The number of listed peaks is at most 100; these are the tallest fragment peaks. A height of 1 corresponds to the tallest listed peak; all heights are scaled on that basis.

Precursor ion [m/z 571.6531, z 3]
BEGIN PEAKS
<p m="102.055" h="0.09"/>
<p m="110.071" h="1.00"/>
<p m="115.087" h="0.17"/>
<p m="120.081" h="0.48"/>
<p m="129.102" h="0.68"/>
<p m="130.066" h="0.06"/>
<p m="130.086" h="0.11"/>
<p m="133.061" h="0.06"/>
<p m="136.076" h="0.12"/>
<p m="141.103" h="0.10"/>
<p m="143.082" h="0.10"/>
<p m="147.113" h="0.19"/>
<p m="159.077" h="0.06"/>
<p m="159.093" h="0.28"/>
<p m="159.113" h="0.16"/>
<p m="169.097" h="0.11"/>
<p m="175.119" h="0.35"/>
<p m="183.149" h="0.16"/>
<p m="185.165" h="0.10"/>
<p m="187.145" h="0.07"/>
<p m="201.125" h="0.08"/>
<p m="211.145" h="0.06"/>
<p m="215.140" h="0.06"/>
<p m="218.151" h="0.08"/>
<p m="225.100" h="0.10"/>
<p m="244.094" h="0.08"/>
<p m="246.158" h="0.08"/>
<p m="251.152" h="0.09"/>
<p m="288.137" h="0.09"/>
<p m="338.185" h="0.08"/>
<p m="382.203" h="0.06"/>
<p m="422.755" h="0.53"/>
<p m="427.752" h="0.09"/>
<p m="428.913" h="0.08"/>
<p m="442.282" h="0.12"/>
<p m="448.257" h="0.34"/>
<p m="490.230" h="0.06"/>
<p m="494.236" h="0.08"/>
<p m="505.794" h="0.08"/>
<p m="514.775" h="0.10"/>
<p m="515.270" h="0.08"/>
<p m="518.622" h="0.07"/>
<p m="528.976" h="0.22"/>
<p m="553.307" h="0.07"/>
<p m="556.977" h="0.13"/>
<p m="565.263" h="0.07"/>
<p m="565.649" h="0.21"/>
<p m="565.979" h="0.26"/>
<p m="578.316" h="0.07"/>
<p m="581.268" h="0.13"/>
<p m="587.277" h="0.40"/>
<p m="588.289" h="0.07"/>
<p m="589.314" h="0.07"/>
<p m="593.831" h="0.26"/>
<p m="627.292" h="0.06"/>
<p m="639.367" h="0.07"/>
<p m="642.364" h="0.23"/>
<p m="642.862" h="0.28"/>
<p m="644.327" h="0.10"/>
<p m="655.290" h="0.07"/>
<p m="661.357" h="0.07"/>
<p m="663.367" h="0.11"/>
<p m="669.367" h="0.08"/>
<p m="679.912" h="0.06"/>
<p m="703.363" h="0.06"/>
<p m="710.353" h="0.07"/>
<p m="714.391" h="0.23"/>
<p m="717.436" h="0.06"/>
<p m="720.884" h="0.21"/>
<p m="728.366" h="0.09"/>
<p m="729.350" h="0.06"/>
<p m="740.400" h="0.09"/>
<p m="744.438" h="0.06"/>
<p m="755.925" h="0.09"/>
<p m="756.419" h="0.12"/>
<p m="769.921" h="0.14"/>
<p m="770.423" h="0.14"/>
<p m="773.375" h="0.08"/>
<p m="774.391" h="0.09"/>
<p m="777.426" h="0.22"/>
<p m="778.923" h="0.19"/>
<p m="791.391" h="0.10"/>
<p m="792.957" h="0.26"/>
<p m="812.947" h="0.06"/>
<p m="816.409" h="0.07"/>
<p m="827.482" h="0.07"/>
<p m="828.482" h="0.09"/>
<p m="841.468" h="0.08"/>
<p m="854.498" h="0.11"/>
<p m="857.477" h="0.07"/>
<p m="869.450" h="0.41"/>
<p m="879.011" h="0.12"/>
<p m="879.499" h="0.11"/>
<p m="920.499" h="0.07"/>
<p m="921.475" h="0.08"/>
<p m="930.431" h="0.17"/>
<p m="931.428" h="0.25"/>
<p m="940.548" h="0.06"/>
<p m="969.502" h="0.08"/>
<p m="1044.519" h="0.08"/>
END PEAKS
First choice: AALDRAAAELGTLRER (good, 90%)
Calculated monoisotopic mass: 1711.9329 Da; Precursor error: +2.6 ppm; Share of listed intensity explained: 26%; Cleavages seen: 6 of 15; From protein: Membrane-fusion protein-like protein (Amuc_1060, B2UR01); Position in protein: 201-216; Species: Akkermansia muciniphila; Neutral mass: 1711.937 Da
Peak annotations: {"imm E": 102.06, "a2": 115.09, "b2": 143.08, "y1": 175.12, "y7^2+": 422.76, "p-H2O^3+": 565.65, "p-NH3^3+": 565.98, "y11^2+": 593.83, "y12-NH3^2+": 663.37, "b7": 669.37, "y6-NH3": 714.39, "y13-NH3^2+": 720.88, "b8": 740.40, "b15^2+": 769.92, "b15^2+ M+1": 770.42, "y14-NH3^2+": 777.43, "y15-NH3^2+": 812.95, "y7-NH3": 827.48, "b9": 869.45}

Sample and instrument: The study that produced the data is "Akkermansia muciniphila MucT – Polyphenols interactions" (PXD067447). This one is from Akkermansia muciniphila ATCC BAA-835. Sample conditions: strain: MucT (ATCC BAA-835); material: cells; medium: basal medium; treatment: vehicle control; time: 12 h. Peptides were produced with trypsin as the protease. Fragmentation: HCD; instrument: Orbitrap Exploris 480.